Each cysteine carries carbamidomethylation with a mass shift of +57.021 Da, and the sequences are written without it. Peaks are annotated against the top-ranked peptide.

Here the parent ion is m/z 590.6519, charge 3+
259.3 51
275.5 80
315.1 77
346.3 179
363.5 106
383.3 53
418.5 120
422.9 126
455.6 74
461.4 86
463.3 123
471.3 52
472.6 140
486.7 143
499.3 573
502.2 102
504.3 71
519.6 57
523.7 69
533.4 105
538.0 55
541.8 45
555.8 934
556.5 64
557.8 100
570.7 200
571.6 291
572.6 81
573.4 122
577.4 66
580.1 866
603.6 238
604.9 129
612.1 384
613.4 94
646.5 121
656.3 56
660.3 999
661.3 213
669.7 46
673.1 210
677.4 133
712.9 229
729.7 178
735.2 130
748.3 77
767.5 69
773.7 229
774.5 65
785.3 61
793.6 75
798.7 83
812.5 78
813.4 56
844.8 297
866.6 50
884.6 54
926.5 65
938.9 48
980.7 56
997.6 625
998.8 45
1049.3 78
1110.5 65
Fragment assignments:
- 275.5: y3 +GAK
- 346.3: y4 +A
- 603.6: y7 +DAA
- 660.3: y8 +G
- 773.7: y9 +I
- 844.8: y10 +A
- 422.9: y10++
- 486.7: y11++ +Q
- 580.1: y12++ +W
- 673.1: y13++ +W
- 729.7: y14++ +L
- 793.6: y15++ +Q
- 612.1: b5
- 798.7: b6 +W
- 926.5: b7 +Q
- 997.6: b8 +A
- 499.3: b8++
- 555.8: b9++ +I
- 677.4: b12++ +GDA
- 712.9: b13++ +A
- 812.5: b16++ +AGA
- 471.3: y6-NH3
- 661.3: y8 isotope
- 774.5: y9 isotope
Candidate: LAQLWWQAIGDAAAGAK
Estimated confidence: firm, 99%
Modified residues: none | Formula: C82H124N22O22 | Monoisotopic mass: 1768.9261 Da | Error: +4.4 ppm | Intensity explained: 67% | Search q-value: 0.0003

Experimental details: Sample details: material: root nodule bacteroids. The peptides result from digestion with trypsin. Instrument: LTQ Orbitrap, CID. Fragments were measured at unit resolution, so match them within 0.5 m/z.